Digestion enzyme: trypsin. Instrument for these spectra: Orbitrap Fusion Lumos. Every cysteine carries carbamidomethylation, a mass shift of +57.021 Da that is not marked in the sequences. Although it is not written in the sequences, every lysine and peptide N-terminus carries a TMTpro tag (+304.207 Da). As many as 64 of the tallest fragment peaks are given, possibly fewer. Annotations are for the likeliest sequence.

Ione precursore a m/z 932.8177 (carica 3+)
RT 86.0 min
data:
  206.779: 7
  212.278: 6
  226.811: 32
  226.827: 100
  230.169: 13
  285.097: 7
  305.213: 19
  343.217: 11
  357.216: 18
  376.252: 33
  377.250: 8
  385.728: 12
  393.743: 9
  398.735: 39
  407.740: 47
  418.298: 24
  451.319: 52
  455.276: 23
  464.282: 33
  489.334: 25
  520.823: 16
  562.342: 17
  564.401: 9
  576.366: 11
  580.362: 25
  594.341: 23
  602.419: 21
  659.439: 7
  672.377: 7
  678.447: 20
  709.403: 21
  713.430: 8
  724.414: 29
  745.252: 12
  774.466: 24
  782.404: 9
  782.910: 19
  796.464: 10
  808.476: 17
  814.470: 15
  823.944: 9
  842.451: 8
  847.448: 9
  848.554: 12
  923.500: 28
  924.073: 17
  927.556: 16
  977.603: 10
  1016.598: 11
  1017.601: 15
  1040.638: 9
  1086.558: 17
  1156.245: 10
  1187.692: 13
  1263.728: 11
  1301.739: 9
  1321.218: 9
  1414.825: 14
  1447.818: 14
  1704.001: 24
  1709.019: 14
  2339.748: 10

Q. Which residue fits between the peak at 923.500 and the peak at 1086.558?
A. That is a gap of 163.058, so it matches tyrosine (Y) (residue mass 163.063).

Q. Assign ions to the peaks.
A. 451.319 (y1+), 580.362 (y2+), 709.403 (y3+), 808.476 (y4+), 923.500 (y5+), 1086.558 (y6+), 376.252 (b1+), 489.334 (b2+), 576.366 (b3+), 713.430 (b4+), 357.216 (b4++), 814.470 (b5+), 407.740 (b5++), 927.556 (b6+), 464.282 (b6++), 1040.638 (b7+), 520.823 (b7++), 594.341 (b8++), 782.404 (b11++), 796.464 (b5-H2O+), 398.735 (b5-H2O++), 455.276 (b6-H2O++), 305.213 (cleaved tag)

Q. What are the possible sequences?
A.
1) ALSHTLLM[Oxidation]FDNFYDVEEK: 99%
Another precursor seems to contribute: ALLGDIEGINIK (2+, m/z 932.57): 564.401 (y2+), 602.419 (b3+), 659.439 (b4+), 678.447 (y3+), 774.466 (b5+), 848.554 (y5+), 1016.598 (b7+)